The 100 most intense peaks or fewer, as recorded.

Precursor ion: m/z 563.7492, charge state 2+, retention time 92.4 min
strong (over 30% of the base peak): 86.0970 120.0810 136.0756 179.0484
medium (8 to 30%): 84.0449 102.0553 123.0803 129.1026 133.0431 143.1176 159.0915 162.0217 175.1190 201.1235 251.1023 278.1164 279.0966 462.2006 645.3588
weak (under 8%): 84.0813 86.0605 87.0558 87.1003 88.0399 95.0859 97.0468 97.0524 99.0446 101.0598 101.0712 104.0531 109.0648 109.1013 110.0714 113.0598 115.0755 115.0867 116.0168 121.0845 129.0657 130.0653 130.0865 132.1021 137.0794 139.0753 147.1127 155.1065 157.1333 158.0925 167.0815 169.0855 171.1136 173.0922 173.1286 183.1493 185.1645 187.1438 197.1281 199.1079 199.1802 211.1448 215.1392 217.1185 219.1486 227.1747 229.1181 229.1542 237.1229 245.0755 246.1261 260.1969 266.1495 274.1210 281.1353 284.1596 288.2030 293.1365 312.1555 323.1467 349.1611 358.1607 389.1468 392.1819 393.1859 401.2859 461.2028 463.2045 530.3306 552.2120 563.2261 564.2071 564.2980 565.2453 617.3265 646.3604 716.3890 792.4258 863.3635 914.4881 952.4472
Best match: DYLC(+57.02)LPSVC(+57.02) (confidence 98%)
Modified residues: carbamidomethylation on C4 and carbamidomethylation on C9; Monoisotopic mass: 1125.4835 Da; Precursor mass error: +0.3 ppm; Explained intensity: 40%; Source protein: High cysteine membrane protein Group 2 (GL50803_0024880, A8B2I7); Location: 470-478; Species: Giardia intestinalis; Order not fixed by the main ion series: D1-Y2, P6-S7
Explained peaks: y1 = 179.0484, y2 = 278.1164, y4 = 462.2006, b2 = 279.0966, b3 = 392.1819, b4 = 552.2120, a1 = 88.0399, a2 = 251.1023, internal PSV-H2O = 266.1495, internal PSV = 284.1596, imm. L/I = 86.0970, imm. C(cam) = 133.0431, imm. Y = 136.0756, imm. L/I iso1 = 87.1003, imm. Y iso1 = 137.0794, b3 iso1 = 393.1859, y4 iso1 = 463.2045

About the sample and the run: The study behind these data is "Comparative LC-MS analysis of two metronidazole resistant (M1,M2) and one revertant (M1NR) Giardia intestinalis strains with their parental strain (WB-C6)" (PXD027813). This one is from Giardia lamblia ATCC 50803. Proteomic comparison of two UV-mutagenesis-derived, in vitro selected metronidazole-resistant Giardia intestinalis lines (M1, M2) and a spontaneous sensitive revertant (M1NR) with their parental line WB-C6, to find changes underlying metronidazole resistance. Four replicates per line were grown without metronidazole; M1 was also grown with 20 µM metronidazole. The sample: material: trophozoite cells; medium: TYI-S-33; strain: WB-C6; genotype: parental, metronidazole sensitive. Proteolytic enzyme: trypsin. Instrument = Q Exactive Plus; fragmentation = HCD.